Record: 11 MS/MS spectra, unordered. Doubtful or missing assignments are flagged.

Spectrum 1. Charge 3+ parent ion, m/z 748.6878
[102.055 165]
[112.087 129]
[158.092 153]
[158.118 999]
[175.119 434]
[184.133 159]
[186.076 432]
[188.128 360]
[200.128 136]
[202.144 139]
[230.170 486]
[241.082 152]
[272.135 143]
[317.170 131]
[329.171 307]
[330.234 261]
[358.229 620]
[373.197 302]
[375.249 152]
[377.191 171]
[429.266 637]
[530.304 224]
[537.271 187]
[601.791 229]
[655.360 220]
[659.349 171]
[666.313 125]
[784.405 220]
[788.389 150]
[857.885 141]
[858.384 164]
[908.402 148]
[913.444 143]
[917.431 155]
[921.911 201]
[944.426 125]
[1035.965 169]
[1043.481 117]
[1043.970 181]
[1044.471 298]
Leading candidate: (+229.16)-QAPEEEEEREEEQLNR (0.99)
PTMs: a TMT 6/10/11-plex tag on the N-terminus | Cleavages seen: 13 of 15 | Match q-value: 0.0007 | Protein match: pre-rRNA 2'-O-ribose RNA methyltransferase FTSJ3 (Ftsj3, Q9DBE9) | Precursor neutral mass: 2243.042 Da
Peak annotations:
[102.055 165] [imm(E)]
[112.087 129] [imm(R-NH3)]
[158.092 153] [y1-NH3]
[158.118 999] [n/a]
[175.119 434] [y1]
[184.133 159] [n/a]
[186.076 432] [n/a]
[188.128 360] [n/a]
[200.128 136] [n/a]
[202.144 139] [n/a]
[230.170 486] [whole tag]
[241.082 152] [n/a]
[272.135 143] [y2-NH3]
[317.170 131] [n/a]
[329.171 307] [n/a]
[330.234 261] [a1]
[358.229 620] [b1]
[373.197 302] [n/a]
[375.249 152] [n/a]
[377.191 171] [n/a]
[429.266 637] [b2]
[530.304 224] [y4]
[537.271 187] [y8(2+)]
[601.791 229] [y9(2+)]
[655.360 220] [b4]
[659.349 171] [y5]
[666.313 125] [y10(2+)]
[784.405 220] [b5]
[788.389 150] [y6]
[857.885 141] [b12(2+)]
[858.384 164] [b12(2+) M+1]
[908.402 148] [y14(2+)]
[913.444 143] [b6]
[917.431 155] [y7]
[921.911 201] [b13(2+)]
[944.426 125] [n/a]
[1035.965 169] [n/a]
[1043.481 117] [n/a]
[1043.970 181] [n/a]
[1044.471 298] [n/a]

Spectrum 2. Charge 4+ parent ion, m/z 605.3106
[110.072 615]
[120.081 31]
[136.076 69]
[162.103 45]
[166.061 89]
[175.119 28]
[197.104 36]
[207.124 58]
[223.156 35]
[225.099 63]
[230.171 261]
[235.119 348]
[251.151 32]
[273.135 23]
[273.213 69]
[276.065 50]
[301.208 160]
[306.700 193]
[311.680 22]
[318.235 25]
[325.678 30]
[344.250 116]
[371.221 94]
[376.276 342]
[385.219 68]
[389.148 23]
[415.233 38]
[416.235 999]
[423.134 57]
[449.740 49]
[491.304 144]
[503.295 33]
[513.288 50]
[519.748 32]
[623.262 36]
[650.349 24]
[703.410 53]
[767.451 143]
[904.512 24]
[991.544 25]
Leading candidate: (+229.16)-ADPHLC(+57.02)DFLESHYLDK(+229.16) (0.99)
PTMs: a TMT 6/10/11-plex tag on the N-terminus, carbamidomethylation on C6 and a TMT 6/10/11-plex tag on K16 | Cleavages seen: 10 of 15 | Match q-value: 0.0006 | Precursor neutral mass: 2417.213 Da
Peak annotations:
[110.072 615] [imm(H)]
[120.081 31] [imm(F)]
[136.076 69] [imm(Y)]
[162.103 45] [n/a]
[166.061 89] [n/a]
[175.119 28] [n/a]
[197.104 36] [int. SH-CO]
[207.124 58] [int. PH-CO]
[223.156 35] [int. HL-CO]
[225.099 63] [int. SH]
[230.171 261] [whole tag]
[235.119 348] [int. PH]
[251.151 32] [int. HL]
[273.135 23] [n/a]
[273.213 69] [a1]
[276.065 50] [int. C(+57.02)D]
[301.208 160] [b1]
[306.700 193] [n/a]
[311.680 22] [n/a]
[318.235 25] [n/a]
[325.678 30] [b4(2+)]
[344.250 116] [n/a]
[371.221 94] [n/a]
[376.276 342] [y1]
[385.219 68] [n/a]
[389.148 23] [int. LC(+57.02)D]
[415.233 38] [n/a]
[416.235 999] [b2]
[423.134 57] [int. C(+57.02)DF]
[449.740 49] [n/a]
[491.304 144] [y2]
[503.295 33] [n/a]
[513.288 50] [b3]
[519.748 32] [b7(2+)]
[623.262 36] [int. PHLC(+57.02)D]
[650.349 24] [b4]
[703.410 53] [n/a]
[767.451 143] [y4]
[904.512 24] [y5]
[991.544 25] [y6]

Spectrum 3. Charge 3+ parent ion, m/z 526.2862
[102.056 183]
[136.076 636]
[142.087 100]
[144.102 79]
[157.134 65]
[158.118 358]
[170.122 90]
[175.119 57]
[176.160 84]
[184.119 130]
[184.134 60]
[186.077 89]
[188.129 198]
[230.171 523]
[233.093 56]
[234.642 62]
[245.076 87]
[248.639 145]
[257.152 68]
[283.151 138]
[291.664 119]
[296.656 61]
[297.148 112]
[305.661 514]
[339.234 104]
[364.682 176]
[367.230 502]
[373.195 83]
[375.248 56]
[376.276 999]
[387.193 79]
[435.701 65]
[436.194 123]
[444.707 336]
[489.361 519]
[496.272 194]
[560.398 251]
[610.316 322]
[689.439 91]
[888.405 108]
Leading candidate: (+229.16)-HENYDEALK(+229.16) (0.99)
PTMs: a TMT 6/10/11-plex tag on the N-terminus and a TMT 6/10/11-plex tag on K9 | Cleavages seen: 8 of 8 | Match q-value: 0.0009 | Protein match: Pre-mRNA-splicing factor SYF1 (Xab2, Q9DCD2) | Precursor neutral mass: 1575.837 Da
Peak annotations:
[102.056 183] [imm(E)]
[136.076 636] [imm(Y)]
[142.087 100] [n/a]
[144.102 79] [n/a]
[157.134 65] [n/a]
[158.118 358] [n/a]
[170.122 90] [n/a]
[175.119 57] [n/a]
[176.160 84] [n/a]
[184.119 130] [b1(2+)]
[184.134 60] [n/a]
[186.077 89] [n/a]
[188.129 198] [n/a]
[230.171 523] [whole tag]
[233.093 56] [n/a]
[234.642 62] [n/a]
[245.076 87] [int. DE]
[248.639 145] [b2(2+)]
[257.152 68] [n/a]
[283.151 138] [n/a]
[291.664 119] [n/a]
[296.656 61] [b3-H2O(2+)]
[297.148 112] [b3-NH3(2+)]
[305.661 514] [b3(2+)]
[339.234 104] [a1]
[364.682 176] [n/a]
[367.230 502] [b1]
[373.195 83] [n/a]
[375.248 56] [n/a]
[376.276 999] [y1]
[387.193 79] [b4(2+)]
[435.701 65] [b5-H2O(2+)]
[436.194 123] [b5-NH3(2+)]
[444.707 336] [b5(2+)]
[489.361 519] [y2]
[496.272 194] [b2]
[560.398 251] [y3]
[610.316 322] [b3]
[689.439 91] [y4]
[888.405 108] [b5]

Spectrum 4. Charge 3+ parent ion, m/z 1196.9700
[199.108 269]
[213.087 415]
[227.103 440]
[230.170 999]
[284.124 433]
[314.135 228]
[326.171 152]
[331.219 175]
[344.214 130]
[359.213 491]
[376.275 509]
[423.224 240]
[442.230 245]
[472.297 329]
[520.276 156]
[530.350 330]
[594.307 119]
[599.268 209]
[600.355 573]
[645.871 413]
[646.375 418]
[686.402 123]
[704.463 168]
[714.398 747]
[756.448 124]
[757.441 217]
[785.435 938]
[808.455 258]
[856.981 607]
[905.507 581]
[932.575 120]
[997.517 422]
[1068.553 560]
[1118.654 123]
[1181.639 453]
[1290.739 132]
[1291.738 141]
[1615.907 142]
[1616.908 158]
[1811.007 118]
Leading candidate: (+229.16)-ELQNAPDAIPESGVEPPPLDTAWVEATRK(+229.16) (0.99)
PTMs: a TMT 6/10/11-plex tag on the N-terminus and a TMT 6/10/11-plex tag on K29 | Cleavages seen: 16 of 28 | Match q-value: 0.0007 | Protein match: COP9 signalosome complex subunit 1 (Gps1, Q99LD4) | Precursor neutral mass: 3587.888 Da
Peak annotations:
[199.108 269] [int. PE-CO]
[213.087 415] [int. PD]
[227.103 440] [int. PE]
[230.170 999] [whole tag]
[284.124 433] [int. APD]
[314.135 228] [int. PES]
[326.171 152] [int. VEP]
[331.219 175] [a1]
[344.214 130] [n/a]
[359.213 491] [b1]
[376.275 509] [y1]
[423.224 240] [int. VEPP]
[442.230 245] [n/a]
[472.297 329] [b2]
[520.276 156] [int. PPPLD]
[530.350 330] [n/a]
[594.307 119] [n/a]
[599.268 209] [int. PESGVE]
[600.355 573] [b3]
[645.871 413] [y9(2+)]
[646.375 418] [y9(2+) M+1]
[686.402 123] [a4]
[704.463 168] [y4]
[714.398 747] [b4]
[756.448 124] [n/a]
[757.441 217] [a5]
[785.435 938] [b5]
[808.455 258] [y12(2+)]
[856.981 607] [y13(2+)]
[905.507 581] [y14(2+)]
[932.575 120] [y6]
[997.517 422] [b7]
[1068.553 560] [b8]
[1118.654 123] [y7]
[1181.639 453] [b9]
[1290.739 132] [y9]
[1291.738 141] [y9 M+1]
[1615.907 142] [y12]
[1616.908 158] [y12 M+1]
[1811.007 118] [n/a]

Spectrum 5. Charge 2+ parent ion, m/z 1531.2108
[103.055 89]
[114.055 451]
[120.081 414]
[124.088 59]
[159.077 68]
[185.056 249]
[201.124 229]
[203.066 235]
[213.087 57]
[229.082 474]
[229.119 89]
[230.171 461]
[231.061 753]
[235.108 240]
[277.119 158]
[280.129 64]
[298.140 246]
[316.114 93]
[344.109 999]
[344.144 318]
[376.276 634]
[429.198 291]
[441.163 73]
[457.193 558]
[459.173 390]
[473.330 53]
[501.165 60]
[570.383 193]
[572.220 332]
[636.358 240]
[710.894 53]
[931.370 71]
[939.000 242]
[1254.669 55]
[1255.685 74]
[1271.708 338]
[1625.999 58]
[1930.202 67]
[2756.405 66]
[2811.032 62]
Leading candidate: (+42.01)-ADDLDFETGDAGASATFPM(+15.99)QC(+57.02)SALRK(+229.16) (0.60)
Precursor neutral mass: 3060.407 Da
Peak annotations:
[103.055 89] [n/a]
[114.055 451] [b1]
[120.081 414] [imm(F)]
[124.088 59] [n/a]
[159.077 68] [int. TG]
[185.056 249] [n/a]
[201.124 229] [int. DL-CO]
[203.066 235] [int. DD-CO]
[213.087 57] [n/a]
[229.082 474] [b2]
[229.119 89] [int. DL]
[230.171 461] [whole tag]
[231.061 753] [int. DD]
[235.108 240] [n/a]
[277.119 158] [int. FE]
[280.129 64] [n/a]
[298.140 246] [n/a]
[316.114 93] [a3]
[344.109 999] [b3]
[344.144 318] [int. DDL]
[376.276 634] [y1]
[429.198 291] [a4]
[441.163 73] [n/a]
[457.193 558] [b4]
[459.173 390] [int. DDLD]
[473.330 53] [n/a]
[501.165 60] [n/a]
[570.383 193] [n/a]
[572.220 332] [b5]
[636.358 240] [n/a]
[710.894 53] [n/a]
[931.370 71] [b8-H2O]
[939.000 242] [n/a]
[1254.669 55] [n/a]
[1255.685 74] [n/a]
[1271.708 338] [y9-CH4SO]
[1625.999 58] [n/a]
[1930.202 67] [n/a]
[2756.405 66] [n/a]
[2811.032 62] [n/a]

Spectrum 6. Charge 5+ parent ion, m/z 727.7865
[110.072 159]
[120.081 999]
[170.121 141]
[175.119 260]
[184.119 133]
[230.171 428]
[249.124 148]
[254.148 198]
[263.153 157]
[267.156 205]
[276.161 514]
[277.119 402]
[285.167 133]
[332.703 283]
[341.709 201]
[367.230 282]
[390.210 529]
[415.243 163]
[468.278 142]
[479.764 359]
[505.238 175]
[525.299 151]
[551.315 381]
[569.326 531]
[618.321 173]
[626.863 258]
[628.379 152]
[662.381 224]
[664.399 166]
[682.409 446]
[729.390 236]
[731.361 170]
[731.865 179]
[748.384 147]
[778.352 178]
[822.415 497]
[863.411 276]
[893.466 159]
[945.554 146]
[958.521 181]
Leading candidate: (+229.16)-HTTIFEVLPEK(+229.16)ADRDQYELLC(+57.02)LDNTR (0.90)
PTMs: a TMT 6/10/11-plex tag on the N-terminus, a TMT 6/10/11-plex tag on K11 and carbamidomethylation on C21 | Cleavages seen: 12 of 25 | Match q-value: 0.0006 | Protein match: Serotransferrin (Tf, Q921I1) | Precursor neutral mass: 3633.896 Da
Peak annotations:
[110.072 159] [imm(H)]
[120.081 999] [imm(F)]
[170.121 141] [n/a]
[175.119 260] [y1]
[184.119 133] [b1(2+)]
[230.171 428] [whole tag]
[249.124 148] [int. FE-CO]
[254.148 198] [n/a]
[263.153 157] [n/a]
[267.156 205] [n/a]
[276.161 514] [b3-H2O(2+)]
[277.119 402] [int. FE]
[285.167 133] [b3(2+)]
[332.703 283] [b4-H2O(2+)]
[341.709 201] [b4(2+)]
[367.230 282] [b1]
[390.210 529] [y3]
[415.243 163] [b5(2+)]
[468.278 142] [b2]
[479.764 359] [b6(2+)]
[505.238 175] [y4]
[525.299 151] [n/a]
[551.315 381] [b3-H2O]
[569.326 531] [b3]
[618.321 173] [y5]
[626.863 258] [n/a]
[628.379 152] [n/a]
[662.381 224] [n/a]
[664.399 166] [b4-H2O]
[682.409 446] [b4]
[729.390 236] [n/a]
[731.361 170] [n/a]
[731.865 179] [n/a]
[748.384 147] [n/a]
[778.352 178] [y6]
[822.415 497] [y18(3+)]
[863.411 276] [n/a]
[893.466 159] [n/a]
[945.554 146] [n/a]
[958.521 181] [b6]

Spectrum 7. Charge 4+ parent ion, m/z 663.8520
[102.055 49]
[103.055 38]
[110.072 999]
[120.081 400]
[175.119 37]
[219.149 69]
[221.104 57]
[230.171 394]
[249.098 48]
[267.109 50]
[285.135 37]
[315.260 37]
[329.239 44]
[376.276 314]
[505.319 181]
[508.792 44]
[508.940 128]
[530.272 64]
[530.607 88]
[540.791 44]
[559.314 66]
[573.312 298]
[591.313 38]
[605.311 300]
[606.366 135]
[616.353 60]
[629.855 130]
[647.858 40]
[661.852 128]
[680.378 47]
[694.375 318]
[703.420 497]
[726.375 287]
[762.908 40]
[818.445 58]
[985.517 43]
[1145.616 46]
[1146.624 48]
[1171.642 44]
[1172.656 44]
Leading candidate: (+229.16)-VREFTM(+15.99)AEIEHFVDPTEK(+229.16) (0.99)
PTMs: a TMT 6/10/11-plex tag on the N-terminus, oxidation on M6 and a TMT 6/10/11-plex tag on K18 | Cleavages seen: 11 of 17 | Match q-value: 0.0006 | Protein match: Glycine--tRNA ligase (Gars1, Q9CZD3) | Precursor neutral mass: 2651.379 Da
Peak annotations:
[102.055 49] [imm(E)]
[103.055 38] [n/a]
[110.072 999] [imm(H)]
[120.081 400] [imm(F)]
[175.119 37] [n/a]
[219.149 69] [n/a]
[221.104 57] [n/a]
[230.171 394] [whole tag]
[249.098 48] [int. EH-H2O]
[267.109 50] [int. EH]
[285.135 37] [int. HF]
[315.260 37] [n/a]
[329.239 44] [b1]
[376.276 314] [y1]
[505.319 181] [y2]
[508.792 44] [n/a]
[508.940 128] [n/a]
[530.272 64] [b11(3+)]
[530.607 88] [b11(3+) M+1]
[540.791 44] [b7(2+)]
[559.314 66] [n/a]
[573.312 298] [n/a]
[591.313 38] [n/a]
[605.311 300] [b8(2+)]
[606.366 135] [y3]
[616.353 60] [n/a]
[629.855 130] [n/a]
[647.858 40] [n/a]
[661.852 128] [b9(2+)]
[680.378 47] [n/a]
[694.375 318] [n/a]
[703.420 497] [y4]
[726.375 287] [b10(2+)]
[762.908 40] [n/a]
[818.445 58] [y5]
[985.517 43] [n/a]
[1145.616 46] [b8-CH4SO]
[1146.624 48] [b8-CH4SO M+1]
[1171.642 44] [n/a]
[1172.656 44] [n/a]

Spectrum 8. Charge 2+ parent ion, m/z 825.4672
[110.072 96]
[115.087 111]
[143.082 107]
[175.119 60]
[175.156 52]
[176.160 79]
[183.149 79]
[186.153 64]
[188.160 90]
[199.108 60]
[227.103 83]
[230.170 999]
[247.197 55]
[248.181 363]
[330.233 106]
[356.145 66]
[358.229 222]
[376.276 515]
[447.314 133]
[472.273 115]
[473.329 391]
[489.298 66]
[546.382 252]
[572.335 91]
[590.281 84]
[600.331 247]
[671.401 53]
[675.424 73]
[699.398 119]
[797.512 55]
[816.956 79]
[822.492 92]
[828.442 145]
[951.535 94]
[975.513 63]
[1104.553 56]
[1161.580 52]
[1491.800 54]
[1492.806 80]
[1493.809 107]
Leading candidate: (+229.16)-QNQVEFEGLK(+229.16) (0.99)
PTMs: a TMT 6/10/11-plex tag on the N-terminus and a TMT 6/10/11-plex tag on K10 | Cleavages seen: 9 of 9 | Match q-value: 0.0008 | Protein match: Protein bicaudal D homolog 2 (Bicd2, Q921C5) | Precursor neutral mass: 1648.920 Da
Peak annotations:
[110.072 96] [n/a]
[115.087 111] [n/a]
[143.082 107] [n/a]
[175.119 60] [n/a]
[175.156 52] [n/a]
[176.160 79] [n/a]
[183.149 79] [n/a]
[186.153 64] [n/a]
[188.160 90] [n/a]
[199.108 60] [n/a]
[227.103 83] [n/a]
[230.170 999] [whole tag]
[247.197 55] [n/a]
[248.181 363] [n/a]
[330.233 106] [a1]
[356.145 66] [n/a]
[358.229 222] [b1]
[376.276 515] [y1]
[447.314 133] [n/a]
[472.273 115] [b2]
[473.329 391] [n/a]
[489.298 66] [n/a]
[546.382 252] [y3]
[572.335 91] [a3]
[590.281 84] [n/a]
[600.331 247] [b3]
[671.401 53] [a4]
[675.424 73] [y4]
[699.398 119] [b4]
[797.512 55] [n/a]
[816.956 79] [parent-NH3(2+)]
[822.492 92] [y5]
[828.442 145] [b5]
[951.535 94] [y6]
[975.513 63] [b6]
[1104.553 56] [b7]
[1161.580 52] [b8]
[1491.800 54] [n/a]
[1492.806 80] [n/a]
[1493.809 107] [n/a]

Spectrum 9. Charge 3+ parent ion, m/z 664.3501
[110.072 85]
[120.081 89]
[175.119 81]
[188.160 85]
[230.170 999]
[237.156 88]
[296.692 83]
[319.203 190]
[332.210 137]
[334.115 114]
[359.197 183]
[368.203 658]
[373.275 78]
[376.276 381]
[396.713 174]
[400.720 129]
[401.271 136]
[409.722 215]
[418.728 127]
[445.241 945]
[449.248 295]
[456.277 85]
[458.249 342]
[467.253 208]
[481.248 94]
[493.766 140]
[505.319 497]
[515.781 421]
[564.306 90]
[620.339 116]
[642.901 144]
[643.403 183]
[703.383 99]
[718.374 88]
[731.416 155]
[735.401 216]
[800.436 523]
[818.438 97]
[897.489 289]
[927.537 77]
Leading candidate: (+229.16)-RSFDTPPPPM(+15.99)DEK(+229.16) (0.99)
PTMs: a TMT 6/10/11-plex tag on the N-terminus, oxidation on M10 and a TMT 6/10/11-plex tag on K13 | Cleavages seen: 8 of 12 | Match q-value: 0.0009 | Protein match: Phosphoglycerate mutase 2 (Pgam2, O70250) | Precursor neutral mass: 1990.028 Da
Peak annotations:
[110.072 85] [n/a]
[120.081 89] [imm(F)]
[175.119 81] [n/a]
[188.160 85] [n/a]
[230.170 999] [whole tag]
[237.156 88] [b2(2+)]
[296.692 83] [n/a]
[319.203 190] [n/a]
[332.210 137] [n/a]
[334.115 114] [n/a]
[359.197 183] [b4-H2O(2+)]
[368.203 658] [b4(2+)]
[373.275 78] [n/a]
[376.276 381] [y1]
[396.713 174] [n/a]
[400.720 129] [n/a]
[401.271 136] [n/a]
[409.722 215] [b5-H2O(2+)]
[418.728 127] [b5(2+)]
[445.241 945] [n/a]
[449.248 295] [y6-CH4SO(2+)]
[456.277 85] [b2-NH3]
[458.249 342] [b6-H2O(2+)]
[467.253 208] [b6(2+)]
[481.248 94] [y6(2+)]
[493.766 140] [n/a]
[505.319 497] [y2]
[515.781 421] [b7(2+)]
[564.306 90] [b8(2+)]
[620.339 116] [n/a]
[642.901 144] [n/a]
[643.403 183] [n/a]
[703.383 99] [y4-CH4SO]
[718.374 88] [b4-NH3]
[731.416 155] [n/a]
[735.401 216] [b4]
[800.436 523] [y5-CH4SO]
[818.438 97] [b5-H2O]
[897.489 289] [y6-CH4SO]
[927.537 77] [n/a]

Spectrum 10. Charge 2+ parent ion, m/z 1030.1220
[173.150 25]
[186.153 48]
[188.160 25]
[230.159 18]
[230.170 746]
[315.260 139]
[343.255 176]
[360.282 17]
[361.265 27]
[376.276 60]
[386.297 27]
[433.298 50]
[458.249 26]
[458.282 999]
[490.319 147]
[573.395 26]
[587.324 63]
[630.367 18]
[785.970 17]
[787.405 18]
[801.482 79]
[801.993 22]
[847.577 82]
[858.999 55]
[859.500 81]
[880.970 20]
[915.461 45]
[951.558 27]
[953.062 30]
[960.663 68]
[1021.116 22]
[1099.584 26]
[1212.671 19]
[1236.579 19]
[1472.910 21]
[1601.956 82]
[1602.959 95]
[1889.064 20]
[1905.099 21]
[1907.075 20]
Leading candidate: (+229.16)-LDEAEQLALK(+229.16)GGK(+229.16) (0.50); alternatively (+229.16)-LDEAEQIALK(+229.16)GGK(+229.16) (0.50)
Precursor neutral mass: 2058.229 Da
Peak annotations under the best match:
[173.150 25] [n/a]
[186.153 48] [n/a]
[188.160 25] [n/a]
[230.159 18] [n/a]
[230.170 746] [whole tag]
[315.260 139] [a1]
[343.255 176] [b1]
[360.282 17] [n/a]
[361.265 27] [n/a]
[376.276 60] [y1]
[386.297 27] [n/a]
[433.298 50] [y2]
[458.249 26] [n/a]
[458.282 999] [b2]
[490.319 147] [y3]
[573.395 26] [n/a]
[587.324 63] [b3]
[630.367 18] [n/a]
[785.970 17] [n/a]
[787.405 18] [b5]
[801.482 79] [y11(2+)]
[801.993 22] [n/a]
[847.577 82] [y4]
[858.999 55] [y12(2+)]
[859.500 81] [y12(2+) M+1]
[880.970 20] [n/a]
[915.461 45] [b6]
[951.558 27] [n/a]
[953.062 30] [n/a]
[960.663 68] [y5]
[1021.116 22] [parent-H2O(2+)]
[1099.584 26] [b8]
[1212.671 19] [b9]
[1236.579 19] [n/a]
[1472.910 21] [y10]
[1601.956 82] [y11]
[1602.959 95] [y11 M+1]
[1889.064 20] [n/a]
[1905.099 21] [n/a]
[1907.075 20] [n/a]

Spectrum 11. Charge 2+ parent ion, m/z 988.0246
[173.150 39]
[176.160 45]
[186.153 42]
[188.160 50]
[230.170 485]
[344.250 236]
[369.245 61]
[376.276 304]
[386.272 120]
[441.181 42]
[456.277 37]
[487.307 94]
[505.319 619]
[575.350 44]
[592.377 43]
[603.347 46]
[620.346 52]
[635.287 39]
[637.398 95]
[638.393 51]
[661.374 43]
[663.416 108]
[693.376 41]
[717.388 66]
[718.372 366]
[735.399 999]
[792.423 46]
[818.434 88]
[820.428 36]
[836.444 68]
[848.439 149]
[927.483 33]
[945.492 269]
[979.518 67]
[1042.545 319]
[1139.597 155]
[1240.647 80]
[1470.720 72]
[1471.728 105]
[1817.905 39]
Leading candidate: (+229.16)-RSFDTPPPPMDEK(+229.16) (0.99)
PTMs: a TMT 6/10/11-plex tag on the N-terminus and a TMT 6/10/11-plex tag on K13 | Cleavages seen: 9 of 12 | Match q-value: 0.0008 | Protein match: Phosphoglycerate mutase 2 (Pgam2, O70250) | Precursor neutral mass: 1974.035 Da
Peak annotations:
[173.150 39] [n/a]
[176.160 45] [n/a]
[186.153 42] [n/a]
[188.160 50] [n/a]
[230.170 485] [whole tag]
[344.250 236] [n/a]
[369.245 61] [n/a]
[376.276 304] [y1]
[386.272 120] [b1]
[441.181 42] [int. PPMD]
[456.277 37] [b2-NH3]
[487.307 94] [y2-H2O]
[505.319 619] [y2]
[575.350 44] [n/a]
[592.377 43] [a3]
[603.347 46] [b3-NH3]
[620.346 52] [y3]
[635.287 39] [int. PPPPMD]
[637.398 95] [n/a]
[638.393 51] [n/a]
[661.374 43] [n/a]
[663.416 108] [n/a]
[693.376 41] [n/a]
[717.388 66] [b4-H2O]
[718.372 366] [b4-NH3]
[735.399 999] [b4]
[792.423 46] [n/a]
[818.434 88] [b5-H2O]
[820.428 36] [n/a]
[836.444 68] [b5]
[848.439 149] [y5]
[927.483 33] [y6-H2O]
[945.492 269] [y6]
[979.518 67] [n/a]
[1042.545 319] [y7]
[1139.597 155] [y8]
[1240.647 80] [y9]
[1470.720 72] [b11]
[1471.728 105] [b11 M+1]
[1817.905 39] [n/a]

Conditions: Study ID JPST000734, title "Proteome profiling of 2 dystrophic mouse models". The sample comes from Mus musculus. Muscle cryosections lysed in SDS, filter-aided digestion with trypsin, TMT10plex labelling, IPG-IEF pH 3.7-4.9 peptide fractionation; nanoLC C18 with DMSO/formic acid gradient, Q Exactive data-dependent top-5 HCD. Protein digestion was performed with trypsin. Fragmentation by HCD; spectra measured on Q Exactive.